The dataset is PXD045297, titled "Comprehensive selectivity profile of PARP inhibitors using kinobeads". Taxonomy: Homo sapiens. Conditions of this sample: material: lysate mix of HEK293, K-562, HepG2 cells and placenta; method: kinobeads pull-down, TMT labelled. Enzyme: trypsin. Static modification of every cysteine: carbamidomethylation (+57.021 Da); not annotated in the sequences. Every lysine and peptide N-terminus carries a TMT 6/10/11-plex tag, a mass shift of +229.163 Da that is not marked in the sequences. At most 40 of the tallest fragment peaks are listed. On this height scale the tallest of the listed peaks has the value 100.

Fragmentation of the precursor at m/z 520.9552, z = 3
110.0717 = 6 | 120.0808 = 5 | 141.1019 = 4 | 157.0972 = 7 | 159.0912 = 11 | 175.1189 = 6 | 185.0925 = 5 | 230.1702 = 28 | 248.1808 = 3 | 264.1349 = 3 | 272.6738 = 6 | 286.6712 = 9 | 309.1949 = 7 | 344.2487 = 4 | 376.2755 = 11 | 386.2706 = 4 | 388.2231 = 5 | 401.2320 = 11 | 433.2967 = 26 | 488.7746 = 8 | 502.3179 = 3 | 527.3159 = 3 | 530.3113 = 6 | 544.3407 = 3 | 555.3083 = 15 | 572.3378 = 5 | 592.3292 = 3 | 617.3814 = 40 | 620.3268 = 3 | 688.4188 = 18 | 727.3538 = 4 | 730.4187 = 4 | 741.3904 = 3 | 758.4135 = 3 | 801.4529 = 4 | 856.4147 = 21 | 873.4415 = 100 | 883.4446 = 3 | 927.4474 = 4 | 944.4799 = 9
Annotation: 376.2755: y1 | 433.2967: y2 | 617.3814: y4 | 309.1949: y4++ | 688.4188: y5 | 386.2706: b1 | 572.3378: b3 | 286.6712: b3++ | 758.4135: b4 | 873.4415: b5 | 944.4799: b6 | 502.3179: y3-H2O | 555.3083: b3-NH3 | 741.3904: b4-NH3 | 856.4147: b5-NH3 | 927.4474: b6-NH3 | 544.3407: a3 | 730.4187: a4 | 157.0972: internal-PS-CO | 185.0925: internal-PS | 159.0912: imm(W) | 230.1702: whole tag
Potential peptides:
1. RGEWDAPSGK - 0.99
Molecular formula: C63[13C]8H111N17[15N]2O20; Calculated monoisotopic mass: 1559.8462 Da; Error: -1.5 ppm; Intensity explained: 79%; Cleavages seen: 7 of 9; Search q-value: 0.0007; Protein match: Activated CDC42 kinase 1 (TNK2, Q07912); Position in protein: 142-151; Organism: Homo sapiens; Order not shown by the fragments: G2-E3, P7-S8